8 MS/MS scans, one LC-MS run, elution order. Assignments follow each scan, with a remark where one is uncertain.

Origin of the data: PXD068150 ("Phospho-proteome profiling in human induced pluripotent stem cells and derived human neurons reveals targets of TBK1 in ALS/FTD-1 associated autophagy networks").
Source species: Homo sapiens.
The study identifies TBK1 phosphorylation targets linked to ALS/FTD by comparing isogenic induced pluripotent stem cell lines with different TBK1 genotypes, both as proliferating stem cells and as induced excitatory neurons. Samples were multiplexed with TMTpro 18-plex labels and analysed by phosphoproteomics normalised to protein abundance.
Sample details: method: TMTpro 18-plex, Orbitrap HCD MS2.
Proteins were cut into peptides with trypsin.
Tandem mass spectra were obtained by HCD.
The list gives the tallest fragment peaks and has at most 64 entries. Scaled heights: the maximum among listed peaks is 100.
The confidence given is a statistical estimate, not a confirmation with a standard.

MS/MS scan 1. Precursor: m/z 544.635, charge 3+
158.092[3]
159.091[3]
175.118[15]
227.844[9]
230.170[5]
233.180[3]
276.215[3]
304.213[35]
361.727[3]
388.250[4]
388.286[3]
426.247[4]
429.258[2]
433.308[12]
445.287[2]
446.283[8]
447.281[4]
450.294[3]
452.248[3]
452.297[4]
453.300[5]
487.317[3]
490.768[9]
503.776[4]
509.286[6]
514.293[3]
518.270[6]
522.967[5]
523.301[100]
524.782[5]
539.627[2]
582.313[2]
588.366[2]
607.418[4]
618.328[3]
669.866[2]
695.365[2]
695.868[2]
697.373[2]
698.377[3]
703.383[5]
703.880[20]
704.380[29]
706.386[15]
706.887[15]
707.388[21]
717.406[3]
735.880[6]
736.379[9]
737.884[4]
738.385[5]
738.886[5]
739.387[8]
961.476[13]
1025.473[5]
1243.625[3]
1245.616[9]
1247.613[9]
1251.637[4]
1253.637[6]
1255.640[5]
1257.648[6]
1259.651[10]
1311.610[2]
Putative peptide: [+304.2071]-M[+15.9949]VTEEDK[+304.2071]R - 99%
Modifications: a TMTpro tag on the N-terminus, oxidation on M1 and a TMTpro tag on K7 | Monoisotopic mass: 1630.8846 Da | Intensity explained: 40% | Organism: Homo sapiens | Precursor neutral mass: 1630.883 Da | Termini: one end was not made by the enzyme
Peaks accounted for:
158.092	y1-17
175.118	y1
304.213	y2^2+
361.727	y3^2+
426.247	y4^2+
452.248	b1
487.317	b2-64
490.768	y5^2+
523.301	parent-64^3+
582.313	y7-17^2+
588.366	b3-64
607.418	y2
717.406	b4-64
961.476	b6-64
1025.473	b6

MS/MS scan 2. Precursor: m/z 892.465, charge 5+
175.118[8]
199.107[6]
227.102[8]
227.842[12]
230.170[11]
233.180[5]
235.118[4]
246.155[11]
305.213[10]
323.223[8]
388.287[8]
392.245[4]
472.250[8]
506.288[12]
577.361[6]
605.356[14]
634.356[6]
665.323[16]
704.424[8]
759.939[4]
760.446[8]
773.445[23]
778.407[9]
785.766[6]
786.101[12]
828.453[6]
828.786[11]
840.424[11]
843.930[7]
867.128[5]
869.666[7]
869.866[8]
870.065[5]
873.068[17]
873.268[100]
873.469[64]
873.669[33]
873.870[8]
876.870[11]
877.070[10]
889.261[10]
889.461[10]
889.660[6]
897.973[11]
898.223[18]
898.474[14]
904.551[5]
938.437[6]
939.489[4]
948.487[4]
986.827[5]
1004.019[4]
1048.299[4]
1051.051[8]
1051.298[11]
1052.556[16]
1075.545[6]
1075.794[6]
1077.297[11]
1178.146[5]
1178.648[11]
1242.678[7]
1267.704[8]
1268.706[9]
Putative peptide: [+304.2071]-SNVVS[+79.9663]PTK[+304.2071]N[+0.9840]EDNGAPENSVEK[+304.2071]PHEK[+304.2071]PEAR via the M+1 peak - 40%; alternatively [+304.2071]-SNVVS[+79.9663]PTK[+304.2071]NEDN[+0.9840]GAPENSVEK[+304.2071]PHEK[+304.2071]PEAR via the M+1 peak - 40%
Precursor neutral mass: 4457.289 Da (M+1 peak)
Peaks accounted for, assuming the first:
175.118	y1
246.155	y2
305.213	tag ion
392.245	b1
472.250	y4
506.288	b2
577.361	a3
605.356	b3
634.356	y8^2+
704.424	b4
759.939	b9-98^2+
760.446	b9-98^2+ 13C
773.445	b5-98
785.766	y15^3+
786.101	y15^3+ 13C
828.453	y17^3+
828.786	y17^3+ 13C
904.551	y5
1178.146	y15^2+
1178.648	y15^2+ 13C
1267.704	y8
1268.706	y8 13C

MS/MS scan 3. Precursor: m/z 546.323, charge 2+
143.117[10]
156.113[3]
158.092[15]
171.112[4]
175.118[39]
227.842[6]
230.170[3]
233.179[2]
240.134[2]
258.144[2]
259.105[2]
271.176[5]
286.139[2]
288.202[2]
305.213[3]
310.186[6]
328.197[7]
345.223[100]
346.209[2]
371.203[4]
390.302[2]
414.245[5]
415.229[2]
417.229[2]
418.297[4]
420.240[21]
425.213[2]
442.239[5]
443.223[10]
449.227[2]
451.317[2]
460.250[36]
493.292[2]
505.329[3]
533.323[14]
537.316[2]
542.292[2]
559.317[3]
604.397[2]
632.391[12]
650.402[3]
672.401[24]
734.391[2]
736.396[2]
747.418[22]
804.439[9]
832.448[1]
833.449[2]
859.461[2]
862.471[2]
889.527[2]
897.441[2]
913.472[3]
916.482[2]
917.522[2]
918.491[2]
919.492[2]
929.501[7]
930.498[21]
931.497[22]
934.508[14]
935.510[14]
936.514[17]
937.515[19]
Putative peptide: [+304.2071]-DIVN[+0.9840]GLR - 99%
Modifications: a TMTpro tag on the N-terminus and deamidation on N4 | Monoisotopic mass: 1090.6307 Da | Intensity explained: 65% | Organism: Homo sapiens | Precursor neutral mass: 1090.631 Da
Peaks accounted for:
143.117	GL-28 internal
158.092	y1-17
171.112	GL internal
175.118	y1
271.176	y2-17
286.139	N[+0.9840]GL internal
288.202	y2
305.213	tag ion
328.197	y3-17
345.223	y3
420.240	b1
442.239	y4-18
443.223	y4-17
460.250	y4
505.329	a2
533.323	b2
537.316	parent-18^2+
542.292	y5-17
559.317	y5
604.397	a3
632.391	b3
672.401	y6
747.418	b4
804.439	b5
889.527	a6
917.522	b6

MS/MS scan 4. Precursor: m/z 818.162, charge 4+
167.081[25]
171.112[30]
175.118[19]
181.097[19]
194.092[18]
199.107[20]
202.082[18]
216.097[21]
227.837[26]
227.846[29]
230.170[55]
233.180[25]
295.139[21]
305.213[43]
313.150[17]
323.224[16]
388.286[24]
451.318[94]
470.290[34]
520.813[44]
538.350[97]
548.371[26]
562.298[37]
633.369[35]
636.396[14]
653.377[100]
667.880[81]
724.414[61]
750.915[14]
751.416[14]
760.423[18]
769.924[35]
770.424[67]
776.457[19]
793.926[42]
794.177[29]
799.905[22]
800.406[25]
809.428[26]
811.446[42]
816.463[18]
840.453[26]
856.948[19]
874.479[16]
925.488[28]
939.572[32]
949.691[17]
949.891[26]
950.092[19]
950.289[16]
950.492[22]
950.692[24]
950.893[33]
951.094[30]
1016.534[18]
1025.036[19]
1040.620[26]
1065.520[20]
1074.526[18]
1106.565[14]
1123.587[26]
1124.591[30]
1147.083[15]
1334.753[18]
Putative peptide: [+304.2071]-K[+304.2071]SDTPQS[+79.9663]PSLN[+0.9840]SSQPTNSADSK[+304.2071] - 70%; alternatively [+304.2071]-K[+304.2071]SDTPQS[+79.9663]PSLNSSQ[+0.9840]PTNSADSK[+304.2071] - 15%
Organism: Homo sapiens | Precursor neutral mass: 3268.619 Da
Peaks accounted for, assuming the first:
171.112	TP-28 internal
181.097	TP-18 internal
199.107	TP internal
202.082	NS internal
216.097	SQ internal
295.139	SQP-18 internal
305.213	tag ion
313.150	SQP internal
451.318	y1
470.290	b3^2+
520.813	b4^2+
538.350	y2
562.298	y8^2+
633.369	b6^2+
653.377	y3
667.880	b7-98^2+
724.414	y4
799.905	b9-18^2+
800.406	b9-18^2+ 13C
811.446	y5
816.463	b10-98^2+
925.488	y6
939.572	b3
1025.036	b14-98^2+
1040.620	b4
1065.520	b14-17^2+
1106.565	y8-17
1123.587	y8
1124.591	y8 13C
1334.753	b7-98

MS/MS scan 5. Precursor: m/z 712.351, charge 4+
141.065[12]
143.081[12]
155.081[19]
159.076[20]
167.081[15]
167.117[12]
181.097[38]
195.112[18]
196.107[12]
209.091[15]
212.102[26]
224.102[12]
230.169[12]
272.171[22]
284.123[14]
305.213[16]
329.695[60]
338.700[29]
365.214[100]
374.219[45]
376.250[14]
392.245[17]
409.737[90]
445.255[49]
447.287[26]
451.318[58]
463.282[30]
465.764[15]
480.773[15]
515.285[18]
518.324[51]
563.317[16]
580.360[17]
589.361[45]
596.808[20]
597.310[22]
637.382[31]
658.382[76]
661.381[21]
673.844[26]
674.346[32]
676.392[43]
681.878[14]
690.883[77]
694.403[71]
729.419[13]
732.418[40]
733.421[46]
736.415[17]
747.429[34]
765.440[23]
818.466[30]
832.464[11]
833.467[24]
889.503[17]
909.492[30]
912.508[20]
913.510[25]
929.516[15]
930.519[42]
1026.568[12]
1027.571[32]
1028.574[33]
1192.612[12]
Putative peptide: [+304.2071]-AAAASAAAAS[+79.9663]AASGSPGPGEGSAGGEK[+304.2071] - 85%; alternatively [+304.2071]-AAAASAAAASAASGS[+79.9663]PGPGEGSAGGEK[+304.2071] - 5%
Too few site-determining ions to place the modification firmly.
Modifications: a TMTpro tag on the N-terminus, phosphorylation on S10 and a TMTpro tag on K27 | Monoisotopic mass: 2845.3740 Da | Intensity explained: 44% | Organism: Homo sapiens | Precursor neutral mass: 2845.375 Da | Termini: one end was not made by the enzyme
Peaks accounted for, assuming the first:
212.102	GPG internal
284.123	PGE internal
305.213	tag ion
338.700	y4-18^2+
374.219	y5-18^2+
376.250	b1
447.287	b2
451.318	y1
518.324	b3
580.360	y2
589.361	b4
596.808	y10^2+
597.310	y10^2+ 13C
637.382	y3
658.382	b5-18
673.844	y12^2+
674.346	y12^2+ 13C
676.392	b5
694.403	y4
729.419	b6-18
747.429	b6
765.440	y5
818.466	b7
889.503	b8
909.492	y7
1192.612	y10

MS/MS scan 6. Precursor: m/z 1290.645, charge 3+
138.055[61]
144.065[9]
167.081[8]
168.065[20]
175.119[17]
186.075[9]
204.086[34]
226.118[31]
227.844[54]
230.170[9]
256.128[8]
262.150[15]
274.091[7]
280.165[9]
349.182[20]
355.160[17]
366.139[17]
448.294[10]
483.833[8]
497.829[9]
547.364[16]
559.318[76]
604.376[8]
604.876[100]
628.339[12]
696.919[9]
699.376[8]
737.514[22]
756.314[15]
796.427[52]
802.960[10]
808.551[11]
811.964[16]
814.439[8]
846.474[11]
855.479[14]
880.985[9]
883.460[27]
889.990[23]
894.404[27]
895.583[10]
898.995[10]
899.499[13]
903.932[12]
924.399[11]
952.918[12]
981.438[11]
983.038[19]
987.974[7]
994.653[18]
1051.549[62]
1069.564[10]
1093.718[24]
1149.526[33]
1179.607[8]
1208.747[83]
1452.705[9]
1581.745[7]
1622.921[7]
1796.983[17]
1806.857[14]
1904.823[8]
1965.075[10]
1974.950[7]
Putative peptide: [+304.2071]-K[+304.2071]ASVVDPSTESSPAPQEGSEQPASPAS[+79.9663]PLSSR via the M+1 peak - 99%
Modifications: a TMTpro tag on the N-terminus, a TMTpro tag on K1 and phosphorylation on S27 | Monoisotopic mass: 3867.9025 Da | Intensity explained: 77% | Organism: Homo sapiens | Precursor neutral mass: 3868.913 Da (M+1 peak)
Peaks accounted for:
175.119	y1
226.118	PQ internal
256.128	SPA internal
262.150	y2
280.165	y5^2+
349.182	y3
355.160	PQE internal
448.294	b3^2+
497.829	b4^2+
547.364	b5^2+
559.318	y5
604.876	b6^2+
628.339	y6-98
696.919	b8^2+
699.376	y7-98
737.514	b1
796.427	y8-98
802.960	b10-18^2+
808.551	b2
811.964	b10^2+
846.474	b11-18^2+
855.479	b11^2+
883.460	y9-98
889.990	b12-18^2+
894.404	y8
895.583	b3
898.995	b12^2+
899.499	b12^2+ 13C
903.932	y18-98^2+
952.918	y18^2+
981.438	y9
983.038	b14^2+
987.974	y20-98^2+
994.653	b4
1051.549	y11-98
1093.718	b5
1149.526	y11
1179.607	y12-98
1208.747	b6
1452.705	y15-98
1581.745	y16-98
1622.921	b10
1796.983	b12
1806.857	y18-98
1904.823	y18
1965.075	b14
1974.950	y20-98

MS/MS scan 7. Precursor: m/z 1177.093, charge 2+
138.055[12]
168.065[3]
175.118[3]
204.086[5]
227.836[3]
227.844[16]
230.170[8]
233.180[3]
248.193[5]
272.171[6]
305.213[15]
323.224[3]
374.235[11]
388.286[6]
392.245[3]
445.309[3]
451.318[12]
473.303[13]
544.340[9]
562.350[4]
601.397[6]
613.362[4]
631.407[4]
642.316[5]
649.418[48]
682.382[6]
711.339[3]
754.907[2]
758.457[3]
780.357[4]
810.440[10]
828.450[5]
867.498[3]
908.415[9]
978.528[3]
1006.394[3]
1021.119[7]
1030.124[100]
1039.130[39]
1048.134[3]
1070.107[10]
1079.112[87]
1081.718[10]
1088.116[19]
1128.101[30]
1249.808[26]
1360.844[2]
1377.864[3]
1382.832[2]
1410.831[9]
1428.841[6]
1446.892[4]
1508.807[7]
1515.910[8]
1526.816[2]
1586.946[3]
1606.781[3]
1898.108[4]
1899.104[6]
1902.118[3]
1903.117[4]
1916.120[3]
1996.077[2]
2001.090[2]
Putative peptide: [+304.2071]-S[+79.9663]VAS[+79.9663]S[+79.9663]QPAK[+304.2071]PTK[+304.2071] - 95%
Modifications: a TMTpro tag on the N-terminus, phosphorylation on S1, phosphorylation on S4, phosphorylation on S5, a TMTpro tag on K9 and a TMTpro tag on K12 | Monoisotopic mass: 2352.1714 Da | Intensity explained: 29% | Organism: Homo sapiens | Precursor neutral mass: 2352.171 Da
Peaks accounted for:
305.213	tag ion
451.318	y1
473.303	b2-98
544.340	b3-98
601.397	PAK[+304.2071] internal
631.407	y3-18
642.316	b3
649.418	y3
711.339	b4-98
1006.394	b6-98
1081.718	y4
1128.101	parent-98^2+
1249.808	y6
1360.844	y7-17
1377.864	y7
1446.892	y8-98
1606.781	b9-98

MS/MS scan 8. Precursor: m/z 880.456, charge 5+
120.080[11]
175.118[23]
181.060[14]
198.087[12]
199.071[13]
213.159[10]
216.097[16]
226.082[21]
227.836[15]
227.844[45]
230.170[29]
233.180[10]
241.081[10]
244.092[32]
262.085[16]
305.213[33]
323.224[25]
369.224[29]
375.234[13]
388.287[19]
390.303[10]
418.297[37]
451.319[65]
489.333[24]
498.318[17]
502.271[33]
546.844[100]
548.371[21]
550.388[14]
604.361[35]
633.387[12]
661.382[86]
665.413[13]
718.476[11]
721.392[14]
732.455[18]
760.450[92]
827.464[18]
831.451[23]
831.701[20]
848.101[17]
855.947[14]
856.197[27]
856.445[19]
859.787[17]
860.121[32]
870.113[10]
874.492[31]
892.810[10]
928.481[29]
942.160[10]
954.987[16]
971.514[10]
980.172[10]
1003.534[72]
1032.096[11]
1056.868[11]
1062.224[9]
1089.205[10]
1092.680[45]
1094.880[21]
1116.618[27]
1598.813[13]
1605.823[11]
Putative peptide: [+304.2071]-IADGVNEINTENM[+15.9949]VSSIEPEK[+304.2071]QDS[+79.9663]PPPK[+304.2071]PPR via the M+1 peak - 90%
Modifications: a TMTpro tag on the N-terminus, oxidation on M13, a TMTpro tag on K21, phosphorylation on S24 and a TMTpro tag on K28 | Monoisotopic mass: 4396.2443 Da | Intensity explained: 56% | Organism: Homo sapiens | Precursor neutral mass: 4397.244 Da (M+1 peak)
Peaks accounted for:
175.118	y1
198.087	NT-18 internal
216.097	NT internal
226.082	NE-18 internal
244.092	NE internal
262.085	NM[+15.9949] internal
305.213	tag ion
369.224	y3
390.303	a1
418.297	b1
489.333	b2
498.318	y6^2+
546.844	y7^2+
604.361	b3
633.387	a4
661.382	b4
732.455	a5
760.450	b5
859.787	y17^3+
860.121	y17^3+ 13C
874.492	b6
892.810	y18^3+
1003.534	b7
1032.096	y13-98^2+
1092.680	y7
1116.618	b8